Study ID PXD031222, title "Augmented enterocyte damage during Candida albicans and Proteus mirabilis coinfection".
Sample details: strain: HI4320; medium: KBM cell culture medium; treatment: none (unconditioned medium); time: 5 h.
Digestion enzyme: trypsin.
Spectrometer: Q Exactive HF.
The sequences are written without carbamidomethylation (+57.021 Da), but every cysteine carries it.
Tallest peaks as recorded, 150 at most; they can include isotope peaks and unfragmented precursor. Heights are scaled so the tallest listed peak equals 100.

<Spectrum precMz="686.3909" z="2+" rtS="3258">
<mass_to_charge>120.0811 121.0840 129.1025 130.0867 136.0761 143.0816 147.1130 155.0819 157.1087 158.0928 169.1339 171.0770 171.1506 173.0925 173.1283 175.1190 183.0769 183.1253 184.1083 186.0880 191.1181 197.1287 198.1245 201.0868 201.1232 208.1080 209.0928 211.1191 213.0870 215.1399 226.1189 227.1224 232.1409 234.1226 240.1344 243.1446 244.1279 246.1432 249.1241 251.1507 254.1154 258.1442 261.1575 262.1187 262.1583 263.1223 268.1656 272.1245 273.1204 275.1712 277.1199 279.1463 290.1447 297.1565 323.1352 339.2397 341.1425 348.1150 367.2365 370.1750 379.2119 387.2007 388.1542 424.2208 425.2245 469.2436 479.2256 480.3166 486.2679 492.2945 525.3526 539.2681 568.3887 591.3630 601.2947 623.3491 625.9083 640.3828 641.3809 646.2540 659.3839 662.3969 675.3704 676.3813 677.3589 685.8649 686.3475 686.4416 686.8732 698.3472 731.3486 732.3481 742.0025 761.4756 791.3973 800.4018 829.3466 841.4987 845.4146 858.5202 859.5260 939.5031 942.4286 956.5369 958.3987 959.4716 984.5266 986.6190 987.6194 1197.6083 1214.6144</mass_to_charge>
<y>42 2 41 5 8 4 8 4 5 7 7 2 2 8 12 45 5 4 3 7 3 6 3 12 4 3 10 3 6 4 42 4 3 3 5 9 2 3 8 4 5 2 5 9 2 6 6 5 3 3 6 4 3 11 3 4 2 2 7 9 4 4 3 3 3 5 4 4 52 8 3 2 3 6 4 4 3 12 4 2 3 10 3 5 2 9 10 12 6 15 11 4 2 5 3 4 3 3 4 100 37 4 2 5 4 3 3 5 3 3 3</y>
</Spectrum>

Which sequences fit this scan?
EAANKPVAVIFGR
Reliability: 99%

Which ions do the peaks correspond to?
- 120.0811: F immonium
- 121.0840: F immonium M+1
- 157.1087: y1-H2O
- 158.0928: y1-NH3
- 173.0925: a2
- 175.1190: y1
- 183.0769: b2-H2O
- 201.0868: b2
- 232.1409: y2
- 244.1279: a3
- 254.1154: b3-H2O
- 268.1656: internal-PVA
- 272.1245: b3
- 297.1565: b6-H2O^2
- 367.2365: internal-PVAV
- 379.2119: y3
- 480.3166: internal-PVAVI
- 492.2945: y4
- 591.3630: y5
- 662.3969: y6
- 761.4756: y7
- 841.4987: y8-NH3
- 858.5202: y8
- 859.5260: y8 M+1
- 986.6190: y9
- 987.6194: y9 M+1

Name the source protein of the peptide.
tRNA (cytidine/uridine-2'-O-)-methyltransferase TrmJ (trmJ, B4EZV0, Proteus mirabilis), residues 103 to 115.

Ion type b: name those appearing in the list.
b2 and b3.

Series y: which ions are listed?
y1, y2, y3, y4, y5, y6, y7, y8 and y9.

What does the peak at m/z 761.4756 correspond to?
The peak at m/z 761.4756 is assigned to y7, which represents the last 7 residues (VAVIFGR), charge 1+.